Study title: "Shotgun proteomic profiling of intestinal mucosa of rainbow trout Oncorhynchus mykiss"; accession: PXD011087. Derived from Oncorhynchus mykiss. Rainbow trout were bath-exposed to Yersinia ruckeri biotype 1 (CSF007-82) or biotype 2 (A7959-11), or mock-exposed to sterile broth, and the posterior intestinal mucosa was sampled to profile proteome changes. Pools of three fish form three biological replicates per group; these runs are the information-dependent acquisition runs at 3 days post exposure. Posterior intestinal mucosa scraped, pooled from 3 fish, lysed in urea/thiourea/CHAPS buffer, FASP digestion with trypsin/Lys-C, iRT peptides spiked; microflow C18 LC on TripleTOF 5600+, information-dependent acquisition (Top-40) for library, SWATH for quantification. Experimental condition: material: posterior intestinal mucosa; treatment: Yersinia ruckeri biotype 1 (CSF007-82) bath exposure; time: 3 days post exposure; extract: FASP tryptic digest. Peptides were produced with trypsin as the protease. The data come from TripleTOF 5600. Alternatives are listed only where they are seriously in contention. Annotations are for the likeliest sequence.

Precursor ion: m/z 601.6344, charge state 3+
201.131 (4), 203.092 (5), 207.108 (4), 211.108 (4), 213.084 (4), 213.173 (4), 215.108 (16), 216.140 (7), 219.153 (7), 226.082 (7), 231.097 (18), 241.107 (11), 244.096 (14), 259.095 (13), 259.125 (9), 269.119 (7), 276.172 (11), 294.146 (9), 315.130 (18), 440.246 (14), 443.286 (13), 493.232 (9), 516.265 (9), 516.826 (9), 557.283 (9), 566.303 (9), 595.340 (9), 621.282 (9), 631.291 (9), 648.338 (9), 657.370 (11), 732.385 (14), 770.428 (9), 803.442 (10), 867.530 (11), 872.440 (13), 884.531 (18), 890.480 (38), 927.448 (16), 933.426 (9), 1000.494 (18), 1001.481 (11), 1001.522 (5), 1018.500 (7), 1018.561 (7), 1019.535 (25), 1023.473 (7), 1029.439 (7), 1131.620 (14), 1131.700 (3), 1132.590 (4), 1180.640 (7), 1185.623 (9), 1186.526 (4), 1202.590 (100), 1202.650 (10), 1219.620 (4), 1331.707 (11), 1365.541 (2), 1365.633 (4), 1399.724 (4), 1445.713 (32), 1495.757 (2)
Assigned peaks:
- 595.340: y5
- 803.442: y7
- 890.480: y8
- 1131.620: y10
- 566.303: y10^2
- 1202.650: y11
- 1445.713: y13
- 259.095: b2
- 1001.522: y9-NH3
- 1185.623: y11-NH3
- 231.097: a2
- 315.130: int(DQA)
Potential peptides:
* EEVDQAIQSAHTAYLK: probable
Mods: none
Chemical formula: C78H123N21O28
Calculated monoisotopic mass: 1801.8846 Da
Precursor mass error: -1.8 ppm
Explained intensity: 25%
Residues the ladder does not order: D4-Q5, I7-Q8, A10-H11, T12-K16